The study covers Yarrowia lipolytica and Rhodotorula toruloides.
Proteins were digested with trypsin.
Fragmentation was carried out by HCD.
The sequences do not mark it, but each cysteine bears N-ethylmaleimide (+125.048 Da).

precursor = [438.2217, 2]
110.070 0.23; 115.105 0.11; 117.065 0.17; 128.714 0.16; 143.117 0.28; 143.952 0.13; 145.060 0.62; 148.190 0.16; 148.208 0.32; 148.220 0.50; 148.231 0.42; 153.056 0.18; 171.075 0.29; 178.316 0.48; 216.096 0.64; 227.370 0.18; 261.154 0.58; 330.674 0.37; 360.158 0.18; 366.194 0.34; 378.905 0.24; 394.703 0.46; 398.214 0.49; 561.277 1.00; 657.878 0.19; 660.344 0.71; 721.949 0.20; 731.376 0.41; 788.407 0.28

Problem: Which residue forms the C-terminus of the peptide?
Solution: Lysine [K].

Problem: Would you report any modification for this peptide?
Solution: No modification to report.

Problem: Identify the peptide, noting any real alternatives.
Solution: SGAVYHGGK - 0.99

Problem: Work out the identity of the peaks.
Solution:
H immonium: 110.070
a_2: 117.065
b_2: 145.060
b_3: 216.096
y_3: 261.154
y_6^2+: 330.674
y_7^2+: 366.194
y_8^2+: 394.703
y_4: 398.214
y_5: 561.277
y_6: 660.344
y_7: 731.376
y_8: 788.407